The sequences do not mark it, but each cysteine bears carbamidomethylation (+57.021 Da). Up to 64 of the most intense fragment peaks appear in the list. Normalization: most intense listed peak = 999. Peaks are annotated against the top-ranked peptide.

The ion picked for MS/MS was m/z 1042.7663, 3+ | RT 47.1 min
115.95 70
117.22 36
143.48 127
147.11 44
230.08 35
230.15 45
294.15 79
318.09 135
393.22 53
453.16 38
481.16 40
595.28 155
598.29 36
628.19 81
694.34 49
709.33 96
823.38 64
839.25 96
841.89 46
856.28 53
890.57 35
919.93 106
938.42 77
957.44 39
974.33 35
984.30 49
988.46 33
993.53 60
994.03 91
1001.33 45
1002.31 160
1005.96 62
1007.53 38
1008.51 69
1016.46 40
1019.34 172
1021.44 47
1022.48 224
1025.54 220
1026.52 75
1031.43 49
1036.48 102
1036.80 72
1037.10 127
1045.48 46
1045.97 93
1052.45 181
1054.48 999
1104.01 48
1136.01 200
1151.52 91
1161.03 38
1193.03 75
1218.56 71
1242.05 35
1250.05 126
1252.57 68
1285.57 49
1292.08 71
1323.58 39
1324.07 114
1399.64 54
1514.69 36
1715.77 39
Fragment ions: 147.11 (y1 +K); 294.15 (y2 +M(ox)); 393.22 (y3 +V); 595.28 (y5 +SD); 694.34 (y6 +V); 823.38 (y7 +E); 938.42 (y8 +D); 1052.45 (y9 +N); 1151.52 (y10 +V); 1252.57 (y11 +T); 1399.64 (y12 +F); 841.89 (y15^2 +PAD); 919.93 (y16^2 +R); 1005.96 (y18^2 +GD); 1054.48 (y19^2 +P); 1136.01 (y20^2 +Y); 1193.03 (y21^2 +N); 1250.05 (y22^2 +N); 1323.58 (y23^2 +M(ox)); 318.09 (b3 +SDD); 481.16 (b4 +Y); 628.19 (b5 +M(ox)); 856.28 (b7 +NN); 1019.34 (b8 +Y); 230.15 (y2-CH4SO); 988.46 (y9-CH4SO); 1022.48 (y19-CH4SO^2); 1045.48 (y19-H2O^2); 1045.97 (y19-NH3^2); 1104.01 (y20-CH4SO^2); 1161.03 (y21-CH4SO^2); 839.25 (b7-NH3); 1001.33 (b8-H2O); 1002.31 (b8-NH3); 453.16 (a4); 1021.44 (parent-CH4SO^3); 1037.10 (parent-NH3^3); 1324.07 (y23^2+i)
Likeliest peptide: SDDYM(ox)NNYPGDRPADFTVNDEVSDVM(ox)K
ID confidence: 99%
Modified residues: oxidation on M5 and oxidation on M26
Calculated mass: 3125.2866 Da
Bonds covered: 20 of 26
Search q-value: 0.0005
Protein: Condensin complex subunit dpy-26 (dpy-26, G5EGE9)
Position in protein: 583-609
Species: Caenorhabditis elegans
Neutral mass: 3125.277 Da
Order not shown by the fragments: S1-D3, G10-D11, P13-D15, S23-D24

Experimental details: The analysed material came from Caenorhabditis elegans. Recorded for this sample: treatment: BS3 cross-linking; dose: 0.5 mM BS3; extract: in-gel trypsin digest of cross-linked bands. Enzymatic digestion was performed using trypsin. Instrument: Orbitrap Ascend.